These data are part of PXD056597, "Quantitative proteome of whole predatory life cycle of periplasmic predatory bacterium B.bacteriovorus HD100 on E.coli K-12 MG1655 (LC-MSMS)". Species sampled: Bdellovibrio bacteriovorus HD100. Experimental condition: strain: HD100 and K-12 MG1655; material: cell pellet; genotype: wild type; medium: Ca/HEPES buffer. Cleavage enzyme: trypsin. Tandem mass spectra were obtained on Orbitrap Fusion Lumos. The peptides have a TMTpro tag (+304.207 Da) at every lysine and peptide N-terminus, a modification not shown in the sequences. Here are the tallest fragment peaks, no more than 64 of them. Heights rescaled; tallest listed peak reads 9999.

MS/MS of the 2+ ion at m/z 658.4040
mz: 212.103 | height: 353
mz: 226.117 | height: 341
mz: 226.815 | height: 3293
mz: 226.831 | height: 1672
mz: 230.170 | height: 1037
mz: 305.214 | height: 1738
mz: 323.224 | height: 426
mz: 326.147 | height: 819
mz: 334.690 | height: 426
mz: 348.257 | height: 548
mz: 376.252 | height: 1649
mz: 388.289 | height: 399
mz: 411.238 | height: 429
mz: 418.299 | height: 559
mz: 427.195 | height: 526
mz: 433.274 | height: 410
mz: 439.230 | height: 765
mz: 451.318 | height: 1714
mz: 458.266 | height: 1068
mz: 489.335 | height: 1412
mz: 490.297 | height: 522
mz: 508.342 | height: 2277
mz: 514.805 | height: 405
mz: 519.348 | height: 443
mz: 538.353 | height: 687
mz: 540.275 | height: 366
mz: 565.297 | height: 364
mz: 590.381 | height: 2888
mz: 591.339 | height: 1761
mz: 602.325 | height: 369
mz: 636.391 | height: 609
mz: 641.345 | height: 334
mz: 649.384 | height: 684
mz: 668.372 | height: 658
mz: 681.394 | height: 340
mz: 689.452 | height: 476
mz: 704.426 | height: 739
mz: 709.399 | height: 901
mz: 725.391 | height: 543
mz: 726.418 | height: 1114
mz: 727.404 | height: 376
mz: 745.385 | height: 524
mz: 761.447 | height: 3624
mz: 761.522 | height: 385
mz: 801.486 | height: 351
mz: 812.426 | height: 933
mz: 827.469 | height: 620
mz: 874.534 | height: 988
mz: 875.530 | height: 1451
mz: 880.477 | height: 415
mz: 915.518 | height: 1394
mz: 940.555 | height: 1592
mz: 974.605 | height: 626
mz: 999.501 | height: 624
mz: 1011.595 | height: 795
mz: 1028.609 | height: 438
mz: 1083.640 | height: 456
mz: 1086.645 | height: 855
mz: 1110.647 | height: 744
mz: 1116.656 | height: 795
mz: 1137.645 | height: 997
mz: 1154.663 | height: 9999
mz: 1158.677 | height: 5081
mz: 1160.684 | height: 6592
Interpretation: AITPNNIIR
Est. probability: 0.99
Bonds covered: 6 of 8
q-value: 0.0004
Neutral mass: 1314.793 Da
Ion assignments:
mz,ion
590.381,b3
305.214,whole tag
376.252,b1
940.555,y8
489.335,b2
915.518,b6
726.418,y6
709.399,y6-NH3
827.469,y7
348.257,a1
1028.609,b7
801.486,b5